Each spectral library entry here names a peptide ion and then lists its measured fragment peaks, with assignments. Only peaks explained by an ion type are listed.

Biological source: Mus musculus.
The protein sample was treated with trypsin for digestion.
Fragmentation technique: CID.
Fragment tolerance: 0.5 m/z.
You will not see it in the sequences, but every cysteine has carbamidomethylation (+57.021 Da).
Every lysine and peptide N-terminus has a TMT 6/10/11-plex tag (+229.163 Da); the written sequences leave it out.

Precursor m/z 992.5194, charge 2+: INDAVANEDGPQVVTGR
343.35	2	b1
432.29	3	y4
457.36	2	b2
572.34	38	b3
573.30	3	b3 isotope
643.38	9	b4
742.35	11	b5
756.49	3	y7
813.40	100	y8 or b6
927.56	5	b7
928.45	9	y9
983.86	28	precursor-H2O++
1056.62	8	b8
1057.74	2	b8 isotope
1171.68	87	y11
1228.57	3	b10
1242.53	10	y12
1243.67	3	y12 isotope
1341.64	4	y13
1412.72	36	y14
1413.79	7	y14 isotope
1552.81	4	b13
1641.78	6	y16
1651.78	3	b14
Est. probability: 0.99